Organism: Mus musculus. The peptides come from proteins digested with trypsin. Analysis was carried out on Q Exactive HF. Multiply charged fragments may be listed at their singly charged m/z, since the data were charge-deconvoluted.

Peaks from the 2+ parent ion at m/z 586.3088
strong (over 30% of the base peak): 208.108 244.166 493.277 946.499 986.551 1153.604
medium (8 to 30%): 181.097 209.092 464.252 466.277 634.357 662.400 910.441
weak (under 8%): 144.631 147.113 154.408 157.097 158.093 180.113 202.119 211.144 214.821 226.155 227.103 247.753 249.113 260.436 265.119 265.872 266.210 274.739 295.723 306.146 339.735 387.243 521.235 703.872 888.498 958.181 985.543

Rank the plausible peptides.
QPPSQGLGYPK
Confidence: 0.99

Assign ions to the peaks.
y1 147.113 | y2 244.166 | y4 464.252 | y6 634.357 | y9 946.499 | y2-H2O 226.155 | b2-H2O 208.108 | b2-NH3 209.092 | b3-NH3 306.146 | b5-NH3 521.235 | b9-H2O 910.441

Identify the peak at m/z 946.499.
m/z 946.499 = y9; the last 9 residues (PSQGLGYPK), charge 1+.